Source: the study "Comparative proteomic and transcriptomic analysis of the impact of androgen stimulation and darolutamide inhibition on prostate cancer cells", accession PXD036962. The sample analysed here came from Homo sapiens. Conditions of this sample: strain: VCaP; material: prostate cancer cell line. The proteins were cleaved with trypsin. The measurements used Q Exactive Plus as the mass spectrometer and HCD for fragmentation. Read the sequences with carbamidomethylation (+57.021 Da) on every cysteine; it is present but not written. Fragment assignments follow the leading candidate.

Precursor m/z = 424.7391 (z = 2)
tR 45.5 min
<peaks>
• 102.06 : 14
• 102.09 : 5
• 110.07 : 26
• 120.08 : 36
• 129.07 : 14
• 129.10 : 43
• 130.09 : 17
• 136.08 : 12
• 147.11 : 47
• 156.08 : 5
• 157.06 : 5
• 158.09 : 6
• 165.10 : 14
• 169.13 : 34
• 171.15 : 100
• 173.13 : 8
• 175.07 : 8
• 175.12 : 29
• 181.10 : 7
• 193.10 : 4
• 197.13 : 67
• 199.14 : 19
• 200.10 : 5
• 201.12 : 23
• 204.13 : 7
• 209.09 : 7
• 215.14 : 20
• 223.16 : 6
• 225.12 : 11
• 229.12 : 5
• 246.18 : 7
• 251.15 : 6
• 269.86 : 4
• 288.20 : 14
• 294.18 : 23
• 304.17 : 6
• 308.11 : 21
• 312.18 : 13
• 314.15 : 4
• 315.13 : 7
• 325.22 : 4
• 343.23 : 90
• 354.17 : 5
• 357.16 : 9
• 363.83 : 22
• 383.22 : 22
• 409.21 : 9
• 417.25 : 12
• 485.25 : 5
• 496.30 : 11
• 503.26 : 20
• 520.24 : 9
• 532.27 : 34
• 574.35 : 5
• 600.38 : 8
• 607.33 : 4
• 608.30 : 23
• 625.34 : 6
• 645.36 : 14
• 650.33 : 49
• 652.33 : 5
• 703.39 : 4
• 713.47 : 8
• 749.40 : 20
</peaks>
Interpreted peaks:
147.11 y1
246.18 y2
343.23 y3
503.26 y4
650.33 y5
749.40 y6
199.14 b2
129.10 y1-H2O
130.09 y1-NH3
325.22 y3-H2O
485.25 y4-H2O
171.15 a2
357.16 int(CPV)
120.08 F immonium
Ranked matches:
- VVFCPVK	99%
Mods: only the fixed ones | Molecular formula: C40H65N9O9S | Monoisotopic mass: 847.4626 Da | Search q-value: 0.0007 | Protein match: SUMO-activating enzyme subunit 1 (SAE1, Q9UBE0) | Location: 211-217 | Organism: Homo sapiens | Residues the ladder does not order: none